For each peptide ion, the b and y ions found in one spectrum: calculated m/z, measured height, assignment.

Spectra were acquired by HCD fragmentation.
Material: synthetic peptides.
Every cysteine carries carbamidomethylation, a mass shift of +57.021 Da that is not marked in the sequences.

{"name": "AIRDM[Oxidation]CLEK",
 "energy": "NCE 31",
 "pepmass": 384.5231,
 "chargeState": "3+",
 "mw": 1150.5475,
 "mass": [147.113, 171.118, 185.128, 228.632, 275.139, 276.155, 302.150, 341.230, 389.239, 438.707, 456.257, 484.220, 540.762, 549.270, 603.292, 696.305, 763.323, 811.332],
 "height": [100, 5, 15, 15, 11, 47, 6, 11, 31, 2, 44, 81, 53, 31, 19, 2, 12, 2],
 "annotation": ["y1", "b3++", "b2", "b4++", "y4++", "y2", "b5++", "b3", "y3", "b7++", "b4", "y7++", "y8++", "y4", "b5", "y5", "b6", "y6"]}

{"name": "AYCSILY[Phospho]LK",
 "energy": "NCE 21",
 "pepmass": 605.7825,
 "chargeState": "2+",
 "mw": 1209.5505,
 "mass": [147.113, 235.108, 260.197, 395.138, 482.170, 488.732, 503.227, 570.264, 595.254, 616.311, 708.339, 729.395, 816.427, 951.368, 976.457, 1064.452],
 "height": [4, 31, 11, 37, 8, 100, 30, 17, 10, 53, 9, 18, 65, 5, 57, 3],
 "annotation": ["y1", "b2", "y2", "b3", "b4", "y7++", "y3", "y8++", "b5", "y4", "b6", "y5", "y6", "b7", "y7", "b8"]}

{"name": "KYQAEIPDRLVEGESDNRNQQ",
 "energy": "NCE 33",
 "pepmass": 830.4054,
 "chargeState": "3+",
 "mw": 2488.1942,
 "mass": [147.076, 275.135, 292.166, 389.178, 420.224, 491.261, 545.279, 551.288, 607.830, 620.304, 657.364, 659.322, 721.886, 733.388, 772.874, 774.349, 814.918, 861.381, 878.914, 915.947, 935.456, 990.424, 999.977, 1035.496, 1047.445, 1099.525, 1108.041, 1172.070, 1176.488, 1181.057, 1388.640],
 "height": [22, 17, 28, 2, 19, 7, 4, 6, 4, 11, 6, 81, 6, 15, 65, 7, 6, 19, 94, 4, 52, 4, 41, 100, 26, 81, 4, 4, 11, 70, 4],
 "annotation": ["y1", "y2", "b2", "y3", "b3", "b4", "y4", "b9++", "b10++", "b5", "b11++", "y5", "b12++", "b6", "y13++", "y6", "b14++", "y7", "y15++", "b16++", "y16++", "y8", "y17++", "y18++", "y9", "y19++", "b19++", "b20++", "y10", "y20++", "y12"]}

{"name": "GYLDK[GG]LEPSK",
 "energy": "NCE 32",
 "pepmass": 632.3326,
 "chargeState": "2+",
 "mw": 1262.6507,
 "mass": [147.113, 221.092, 234.145, 331.198, 334.176, 408.235, 449.203, 460.240, 465.748, 522.290, 573.324, 603.822, 691.341, 804.425, 815.462, 930.489, 933.468, 1043.573],
 "height": [11, 34, 15, 100, 7, 4, 3, 20, 5, 19, 23, 6, 5, 5, 20, 54, 8, 33],
 "annotation": ["y1", "b2", "y2", "y3", "b3", "y6++", "b4", "y4", "y7++", "y8++", "y5", "y9++", "b5", "b6", "y6", "y7", "b7", "y8"]}

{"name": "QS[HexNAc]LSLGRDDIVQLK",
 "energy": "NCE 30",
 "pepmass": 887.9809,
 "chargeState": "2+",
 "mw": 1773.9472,
 "mass": [147.113, 260.197, 388.255, 487.324, 600.408, 622.354, 678.896, 715.435, 758.386, 814.928, 823.952, 830.462, 1043.584, 1060.527, 1156.668, 1175.554, 1243.700, 1288.638, 1356.785, 1387.706, 1515.765, 1628.849],
 "height": [52, 100, 59, 39, 51, 9, 8, 18, 3, 3, 7, 7, 20, 12, 20, 45, 10, 19, 6, 47, 33, 12],
 "annotation": ["y1", "y2", "y3", "y4", "y5", "y11++", "y12++", "y6", "b12++", "b13++", "y13++", "y7", "y9", "b8", "y10", "b9", "y11", "b10", "y12", "b11", "b12", "b13"]}

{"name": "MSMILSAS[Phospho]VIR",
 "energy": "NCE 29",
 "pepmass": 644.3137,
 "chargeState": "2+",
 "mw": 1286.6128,
 "mass": [175.119, 219.080, 288.203, 350.120, 387.271, 463.204, 469.757, 535.277, 625.307, 712.339, 825.423, 938.507, 1069.547, 1156.580],
 "height": [36, 80, 24, 100, 10, 27, 17, 21, 17, 76, 53, 60, 20, 36],
 "annotation": ["y1", "b2", "y2", "b3", "y3", "b4", "y8++", "y9++", "y5", "y6", "y7", "y8", "y9", "y10"]}